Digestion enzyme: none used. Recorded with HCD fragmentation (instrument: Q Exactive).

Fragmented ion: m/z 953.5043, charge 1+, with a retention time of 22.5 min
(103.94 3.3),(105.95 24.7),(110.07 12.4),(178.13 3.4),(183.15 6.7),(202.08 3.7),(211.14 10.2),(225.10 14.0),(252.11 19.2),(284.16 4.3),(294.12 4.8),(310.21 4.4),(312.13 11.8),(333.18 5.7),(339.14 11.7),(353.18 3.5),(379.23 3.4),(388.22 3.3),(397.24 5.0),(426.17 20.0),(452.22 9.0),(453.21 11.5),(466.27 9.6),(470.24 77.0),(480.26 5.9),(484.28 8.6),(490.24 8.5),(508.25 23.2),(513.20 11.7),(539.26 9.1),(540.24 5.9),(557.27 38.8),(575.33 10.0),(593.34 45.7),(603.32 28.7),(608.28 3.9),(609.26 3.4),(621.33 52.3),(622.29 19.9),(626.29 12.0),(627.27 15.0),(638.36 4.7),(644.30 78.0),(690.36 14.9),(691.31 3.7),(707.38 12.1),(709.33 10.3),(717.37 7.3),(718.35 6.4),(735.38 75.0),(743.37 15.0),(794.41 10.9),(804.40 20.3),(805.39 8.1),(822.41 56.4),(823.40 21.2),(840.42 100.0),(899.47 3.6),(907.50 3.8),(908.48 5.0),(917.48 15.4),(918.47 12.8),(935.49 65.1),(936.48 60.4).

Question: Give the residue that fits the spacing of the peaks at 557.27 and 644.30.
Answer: The spacing comes out at 87.03. That corresponds to serine (S), residue mass 87.03.

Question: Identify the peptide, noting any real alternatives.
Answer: IPVSSHNSL [99%]

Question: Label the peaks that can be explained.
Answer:
  840.42 y_8
  644.30 y_6
  470.24 y_4
  735.38 b_7
  935.49 precursor-H2O
  936.48 precursor-NH3
  822.41 b_8
  621.33 b_6
  593.34 a_6
  557.27 y_5
  603.32 b_6-H2O
  508.25 PVSSH internal
  823.40 y_8-NH3
  804.40 b_8-H2O
  426.17 SSHN internal
  622.29 PVSSHN internal
  252.11 HN internal
  743.37 y_7
  627.27 y_6-NH3
  225.10 SH internal
  110.07 H immonium
  707.38 a_7
  626.29 y_6-H2O
  312.13 SSH internal
  339.14 SHN internal
  453.21 y_4-NH3
  794.41 a_8
  211.14 b_2
  466.27 b_5-H2O
  539.26 y_5-H2O
  452.22 y_4-H2O
  484.28 b_5
  805.39 b_8-NH3
  717.37 b_7-H2O
  183.15 a_2
  718.35 b_7-NH3
  540.24 y_5-NH3
  333.18 y_3
  397.24 b_4
  294.12 SSH-H2O internal
  310.21 b_3
  284.16 PVS internal
  202.08 NS internal
  379.23 b_4-H2O

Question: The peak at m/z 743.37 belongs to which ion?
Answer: The signal at m/z 743.37 is annotated y_7: the last 7 residues (VSSHNSL), charge 1+.

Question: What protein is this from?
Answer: Myocyte-specific enhancer factor 2C (MEF2C, Q06413), residues 147 to 155.